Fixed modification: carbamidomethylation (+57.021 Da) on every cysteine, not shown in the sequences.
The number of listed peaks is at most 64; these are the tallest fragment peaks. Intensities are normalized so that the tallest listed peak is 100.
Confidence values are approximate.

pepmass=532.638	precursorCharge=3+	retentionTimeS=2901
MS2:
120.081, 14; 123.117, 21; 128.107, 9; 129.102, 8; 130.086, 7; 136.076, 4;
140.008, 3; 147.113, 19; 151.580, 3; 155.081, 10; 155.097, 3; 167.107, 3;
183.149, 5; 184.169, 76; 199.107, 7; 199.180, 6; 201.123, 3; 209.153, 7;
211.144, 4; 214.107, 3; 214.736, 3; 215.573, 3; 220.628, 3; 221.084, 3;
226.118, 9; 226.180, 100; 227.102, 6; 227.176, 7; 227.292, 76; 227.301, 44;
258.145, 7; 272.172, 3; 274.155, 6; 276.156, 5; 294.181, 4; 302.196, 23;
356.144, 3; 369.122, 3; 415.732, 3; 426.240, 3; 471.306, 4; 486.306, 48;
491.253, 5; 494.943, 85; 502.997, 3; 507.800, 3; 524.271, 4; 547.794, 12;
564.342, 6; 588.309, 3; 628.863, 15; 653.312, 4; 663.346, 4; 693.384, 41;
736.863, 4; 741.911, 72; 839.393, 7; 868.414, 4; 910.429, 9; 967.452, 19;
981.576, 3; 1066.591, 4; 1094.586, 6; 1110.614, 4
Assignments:
| m/z | ion |
|---|---|
| 147.113 | y1 +K |
| 276.156 | y2 +E |
| 507.800 | y8++ |
| 564.342 | y9++ +I |
| 628.863 | y10++ +E |
| 693.384 | y11++ +E |
| 741.911 | y12++ +P |
| 494.943 | y12+++ |
| 211.144 | b2 +LP |
| 491.253 | b8++ |
| 1094.586 | b9 +I |
| 547.794 | b9++ |
| 129.102 | y1-H2O |
| 130.086 | y1-NH3 |
| 258.145 | y2-H2O |
| 183.149 | a2 |
| 1066.591 | a9 |
| 356.144 | PEE internal |
Interpretation: LPEEIQRDILLEK
Reliability: almost certain, 99%
Modified residues: none | Theoretical neutral mass: 1594.8930 Da | Explained intensity: 34% | Backbone bonds with an ion: 9 of 12 | Protein match: Mannosyl-oligosaccharide 1,2-alpha-mannosidase IA (MAN1A1, P33908) | Position in protein: 142-154 | Organism: Homo sapiens

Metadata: Source species: Homo sapiens. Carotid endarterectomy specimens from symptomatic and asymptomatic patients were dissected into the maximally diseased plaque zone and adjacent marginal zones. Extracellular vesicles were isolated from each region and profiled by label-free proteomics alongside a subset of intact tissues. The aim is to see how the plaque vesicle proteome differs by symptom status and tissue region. The digest was prepared with trypsin. Instrument: Orbitrap Exploris 480 (fragmentation by HCD).